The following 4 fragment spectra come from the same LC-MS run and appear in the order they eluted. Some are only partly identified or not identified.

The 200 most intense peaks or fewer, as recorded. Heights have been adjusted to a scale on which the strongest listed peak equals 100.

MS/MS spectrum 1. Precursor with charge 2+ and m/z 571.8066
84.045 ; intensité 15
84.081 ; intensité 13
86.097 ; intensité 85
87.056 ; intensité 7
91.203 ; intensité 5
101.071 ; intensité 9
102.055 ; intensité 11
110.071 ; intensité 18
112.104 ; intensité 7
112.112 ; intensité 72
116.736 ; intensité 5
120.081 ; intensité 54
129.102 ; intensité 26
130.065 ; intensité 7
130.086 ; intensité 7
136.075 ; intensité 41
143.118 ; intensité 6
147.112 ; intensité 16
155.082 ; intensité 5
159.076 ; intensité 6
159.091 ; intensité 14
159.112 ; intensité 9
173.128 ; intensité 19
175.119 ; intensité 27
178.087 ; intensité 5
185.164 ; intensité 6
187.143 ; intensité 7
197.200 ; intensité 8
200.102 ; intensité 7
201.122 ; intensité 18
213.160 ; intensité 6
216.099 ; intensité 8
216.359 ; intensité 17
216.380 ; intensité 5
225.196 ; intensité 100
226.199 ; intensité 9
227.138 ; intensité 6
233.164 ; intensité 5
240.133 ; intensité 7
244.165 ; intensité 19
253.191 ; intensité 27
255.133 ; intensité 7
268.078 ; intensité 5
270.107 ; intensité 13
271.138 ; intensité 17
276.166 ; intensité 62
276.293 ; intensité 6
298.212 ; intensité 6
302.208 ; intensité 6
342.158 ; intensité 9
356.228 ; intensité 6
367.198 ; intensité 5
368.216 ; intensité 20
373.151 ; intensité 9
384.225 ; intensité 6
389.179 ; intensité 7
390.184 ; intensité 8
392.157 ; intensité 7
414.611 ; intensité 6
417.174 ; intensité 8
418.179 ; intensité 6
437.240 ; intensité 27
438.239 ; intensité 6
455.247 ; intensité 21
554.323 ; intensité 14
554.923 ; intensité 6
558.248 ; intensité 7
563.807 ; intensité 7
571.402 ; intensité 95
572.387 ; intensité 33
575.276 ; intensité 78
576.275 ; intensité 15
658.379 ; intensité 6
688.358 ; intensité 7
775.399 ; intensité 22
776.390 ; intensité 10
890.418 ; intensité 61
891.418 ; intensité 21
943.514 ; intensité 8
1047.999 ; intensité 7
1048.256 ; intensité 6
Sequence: (+26.02)-LLDSLPSDTR [85%]
Fragment annotation: 175.119 [y1]; 276.166 [y2]; 575.276 [y5]; 688.358 [y6]; 775.399 [y7]; 890.418 [y8]; 253.191 [b2]; 368.216 [b3]; 455.247 [b4]; 558.248 [y5-NH3]; 437.240 [b4-H2O]; 112.112 [a1]; 225.196 [a2]; 173.128 [internal SL-CO]; 201.122 [internal SL]; 86.097 [imm. L/I]; 226.199 [a2+i]; 576.275 [y5+i]; 891.418 [y8+i]

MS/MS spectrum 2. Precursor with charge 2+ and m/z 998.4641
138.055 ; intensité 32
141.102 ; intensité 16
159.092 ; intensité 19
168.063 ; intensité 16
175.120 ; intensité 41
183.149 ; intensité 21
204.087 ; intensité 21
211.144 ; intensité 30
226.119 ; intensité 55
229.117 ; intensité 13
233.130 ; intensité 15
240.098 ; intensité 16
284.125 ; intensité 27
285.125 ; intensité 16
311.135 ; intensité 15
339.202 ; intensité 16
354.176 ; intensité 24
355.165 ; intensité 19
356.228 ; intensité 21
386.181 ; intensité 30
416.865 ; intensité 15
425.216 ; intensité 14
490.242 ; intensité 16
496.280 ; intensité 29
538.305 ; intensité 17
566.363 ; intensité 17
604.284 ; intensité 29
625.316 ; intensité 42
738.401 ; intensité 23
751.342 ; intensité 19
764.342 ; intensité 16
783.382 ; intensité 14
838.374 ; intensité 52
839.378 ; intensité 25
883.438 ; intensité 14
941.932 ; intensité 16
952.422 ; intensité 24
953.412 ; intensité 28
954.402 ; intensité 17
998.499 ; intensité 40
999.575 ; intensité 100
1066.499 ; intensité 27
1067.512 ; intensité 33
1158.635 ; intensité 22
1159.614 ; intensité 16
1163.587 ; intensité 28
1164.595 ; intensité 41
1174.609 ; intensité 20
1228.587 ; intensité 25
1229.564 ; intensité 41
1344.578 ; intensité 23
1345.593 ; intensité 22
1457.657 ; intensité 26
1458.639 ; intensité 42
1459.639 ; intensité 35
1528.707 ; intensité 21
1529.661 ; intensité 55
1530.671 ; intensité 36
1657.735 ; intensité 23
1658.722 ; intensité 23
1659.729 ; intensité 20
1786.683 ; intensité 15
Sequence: LPQQANDYLN(+0.98)SFNWER [98%]
Fragment annotation: 175.120 [y1]; 490.242 [y3]; 604.284 [y4]; 751.342 [y5]; 838.374 [y6]; 953.412 [y7]; 1066.499 [y8]; 1229.564 [y9]; 1344.578 [y10]; 1458.639 [y11]; 1529.661 [y12]; 1657.735 [y13]; 941.932 [y15^2]; 211.144 [b2]; 339.202 [b3]; 538.305 [b5]; 183.149 [a2]; 354.176 [internal PQQ]; 425.216 [internal PQQA]; 159.092 [imm. W]; 839.378 [y6+i]; 1345.593 [y10+i]; 1459.639 [y11+i]; 1530.671 [y12+i]

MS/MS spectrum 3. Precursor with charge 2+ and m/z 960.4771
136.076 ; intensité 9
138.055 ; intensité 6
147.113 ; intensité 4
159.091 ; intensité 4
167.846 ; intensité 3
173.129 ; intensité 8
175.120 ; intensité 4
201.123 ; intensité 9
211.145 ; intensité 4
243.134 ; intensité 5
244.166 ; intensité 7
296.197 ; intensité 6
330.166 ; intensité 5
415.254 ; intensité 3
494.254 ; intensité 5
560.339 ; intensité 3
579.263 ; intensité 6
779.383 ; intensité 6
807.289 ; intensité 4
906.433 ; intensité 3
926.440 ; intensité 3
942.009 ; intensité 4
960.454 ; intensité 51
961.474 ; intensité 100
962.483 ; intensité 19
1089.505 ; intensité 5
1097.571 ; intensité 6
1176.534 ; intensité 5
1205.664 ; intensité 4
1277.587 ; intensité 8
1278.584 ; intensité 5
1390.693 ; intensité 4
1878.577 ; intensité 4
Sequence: LSLESLTSYFSIES(+27.99)STK [35%]; else LSLESLTSYFSIESS(+27.99)TK [30%]; else LSLESLTSYFSIESST(+27.99)K [20%]
The doubt is over which residue is modified.
Fragment annotation, assuming the first: 147.113 [y1]; 579.263 [y5]; 779.383 [y7]; 926.440 [y8]; 1089.505 [y9]; 1176.534 [y10]; 1277.587 [y11]; 1390.693 [y12]; 201.123 [b2]; 296.197 [b3-H2O]; 173.129 [a2]; 243.134 [internal LE]; 330.166 [internal SLE]; 136.076 [imm. Y]; 1278.584 [y11+i]

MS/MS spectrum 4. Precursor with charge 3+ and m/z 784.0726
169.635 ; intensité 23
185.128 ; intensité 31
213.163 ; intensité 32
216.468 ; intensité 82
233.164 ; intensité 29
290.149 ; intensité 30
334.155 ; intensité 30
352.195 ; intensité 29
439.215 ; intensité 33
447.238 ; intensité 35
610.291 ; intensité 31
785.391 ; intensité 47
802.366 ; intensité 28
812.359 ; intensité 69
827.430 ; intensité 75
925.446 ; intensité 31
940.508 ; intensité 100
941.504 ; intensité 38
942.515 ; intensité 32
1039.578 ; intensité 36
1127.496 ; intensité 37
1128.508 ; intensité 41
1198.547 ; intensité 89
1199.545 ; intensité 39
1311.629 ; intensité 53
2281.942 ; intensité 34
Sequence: VN(-17.03)HLYSDLSDALVIFQLYEK [70%]
Fragment annotation: 439.215 [y3]; 827.430 [y6]; 940.508 [y7]; 1039.578 [y8]; 334.155 [b3]; 447.238 [b4]; 610.291 [b5]; 812.359 [b7]; 925.446 [b8]; 1127.496 [b10]; 1198.547 [b11]; 1311.629 [b12]; 185.128 [internal AL]; 941.504 [y7+i]; 942.515 [y7+2i]; 1128.508 [b10+i]; 1199.545 [b11+i]

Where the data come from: The sample comes from Homo sapiens. Sample details: material: wound fluid; clinical group: fingertip amputation wound; treatment: silicone finger cap. Proteins were subjected to digestion with trypsin. Analysis was carried out on Q Exactive HF.